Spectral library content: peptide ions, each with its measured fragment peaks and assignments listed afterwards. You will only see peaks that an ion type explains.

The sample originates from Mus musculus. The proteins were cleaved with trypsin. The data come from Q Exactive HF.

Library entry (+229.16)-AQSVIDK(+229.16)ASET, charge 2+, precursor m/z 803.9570
• "230.170","100" [intact tag]
• "273.212","14" [a1]
• "301.207","17" [b1]
• "401.270","7" [a2]
• "429.266","19" [b2]
• "429.302","2" [int. K(+229.16)A]
• "488.303","3" [a3]
• "498.286","4" [b3-18]
• "516.298","24" [b3]
• "587.371","9" [a4]
• "600.871","11" [b7(2+)]
• "615.367","18" [b4]
• "636.389","3" [b8(2+)]
• "670.900","2" [b9-18(2+)]
• "728.451","9" [b5]
• "764.436","16" [y5]
• "843.477","21" [b6]
• "879.461","7" [y6]
• "992.548","3" [y7]
• "1178.646","3" [y9]
Reliability: very high

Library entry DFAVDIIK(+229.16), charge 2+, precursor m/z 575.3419
• "120.081","9" [immonium F]
• "143.118","4" [int. AV-28]
• "171.113","2" [int. AV]
• "230.170","67" [intact tag]
• "235.108","35" [a2]
• "263.103","26" [b2]
• "286.140","4" [int. AVD]
• "334.140","8" [b3]
• "359.249","3" [y1-17]
• "376.276","100" [y1]
• "489.360","17" [y2]
• "602.445","5" [y3]
• "717.471","6" [y4]
• "816.540","1" [y5]
Reliability: very high

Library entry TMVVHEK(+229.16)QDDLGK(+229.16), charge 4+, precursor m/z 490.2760
• "205.101","41" [a2]
• "215.085","2" [b2-18]
• "230.170","93" [intact tag]
• "233.096","25" [b2]
• "332.164","7" [b3]
• "336.203","11" [int. VVH]
• "366.178","4" [int. VHE]
• "376.276","39" [y1]
• "433.297","100" [y2]
• "509.957","5" [y9(3+)]
• "546.381","27" [y3]
• "601.351","4" [int. K(+229.16)QD]
• "615.367","2" [int. EK(+229.16)Q]
• "631.379","9" [y7(2+)]
• "661.408","12" [y4]
• "695.901","13" [y8(2+)]
• "716.377","13" [int. K(+229.16)QDD]
• "730.393","6" [int. EK(+229.16)QD]
• "764.431","3" [y9(2+)]
• "764.933","3" [y9(2+) iso1]
• "776.436","6" [y5]
• "887.469","2" [y6-17]
• "904.495","4" [y6]
Reliability: very high

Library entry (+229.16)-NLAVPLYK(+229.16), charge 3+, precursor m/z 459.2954
• "136.076","24" [immonium Y]
• "183.149","39" [int. PL-28]
• "211.144","9" [int. PL]
• "230.170","44" [intact tag]
• "316.218","5" [a1]
• "344.213","54" [b1]
• "376.276","53" [y1]
• "429.302","26" [a2]
• "457.297","85" [b2]
• "500.340","8" [a3]
• "511.309","1" [b3-17]
• "528.334","100" [b3]
• "539.339","64" [y2]
• "599.407","5" [a4]
• "627.403","25" [b4]
• "652.423","22" [y3]
• "749.476","12" [y4]
Reliability: very high

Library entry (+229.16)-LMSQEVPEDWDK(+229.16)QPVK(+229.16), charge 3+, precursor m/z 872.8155
• "159.092","2" [immonium W]
• "230.170","100" [intact tag]
• "315.259","14" [a1]
• "342.130","4" [int. PED]
• "343.254","23" [b1]
• "345.141","3" [int. SQE]
• "347.138","2" [int. MSQ]
• "376.276","29" [y1]
• "446.300","3" [a2]
• "474.295","11" [b2]
• "475.344","5" [y2]
• "476.181","2" [int. MSQE]
• "529.361","13" [y5(2+)]
• "533.332","2" [a3]
• "561.327","9" [b3]
• "572.397","32" [y3]
• "643.236","2" [int. PEDWD]
• "661.391","4" [a4]
• "671.375","2" [b4-18]
• "679.914","4" [y7(2+)]
• "680.415","5" [y7(2+) iso1]
• "682.447","3" [y4-18]
• "683.427","5" [y4-17]
• "689.386","11" [b4]
• "700.455","3" [y4]
• "787.431","2" [int. WDK(+229.16)Q]
• "790.433","12" [a5]
• "818.428","34" [b5]
• "850.474","4" [y10(2+)]
• "889.503","3" [a6]
• "917.496","13" [b6]
• "1000.498","2" [int. PEDWDK(+229.16)]
• "1057.714","2" [y5]
• "1258.616","3" [b9]
• "1559.730","2" [b11]
• "1699.939","2" [y10]
• "1700.944","3" [y10 iso1]
Reliability: very high